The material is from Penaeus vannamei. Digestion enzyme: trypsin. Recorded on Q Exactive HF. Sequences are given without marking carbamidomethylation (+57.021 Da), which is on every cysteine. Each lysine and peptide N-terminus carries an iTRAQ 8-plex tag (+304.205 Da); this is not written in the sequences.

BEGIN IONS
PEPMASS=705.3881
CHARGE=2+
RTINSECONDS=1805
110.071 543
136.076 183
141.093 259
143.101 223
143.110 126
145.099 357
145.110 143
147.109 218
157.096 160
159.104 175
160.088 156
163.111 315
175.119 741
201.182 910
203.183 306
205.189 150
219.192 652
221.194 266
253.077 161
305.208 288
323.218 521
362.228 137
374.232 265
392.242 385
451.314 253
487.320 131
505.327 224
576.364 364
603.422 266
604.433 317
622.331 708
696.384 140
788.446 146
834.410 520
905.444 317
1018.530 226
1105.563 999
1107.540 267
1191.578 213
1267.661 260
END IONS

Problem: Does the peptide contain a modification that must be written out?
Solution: No.

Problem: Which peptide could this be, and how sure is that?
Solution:
#1 SLAPDYAAAAR - 99%

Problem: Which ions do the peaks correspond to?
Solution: 136.076 = immonium Y, 175.119 = y1, 392.242 = b1, 487.320 = b2-18, 505.327 = b2, 576.364 = b3, 622.331 = y6, 696.384 = p-18^2, 788.446 = b5, 834.410 = y8, 905.444 = y9, 1018.530 = y10

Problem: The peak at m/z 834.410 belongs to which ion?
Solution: Ion y8 is the peak at m/z 834.410: the last 8 residues (PDYAAAAR), charge 1+.

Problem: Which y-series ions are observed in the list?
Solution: y1, y6, y8, y9 and y10.

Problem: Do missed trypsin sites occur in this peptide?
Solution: Zero missed sites.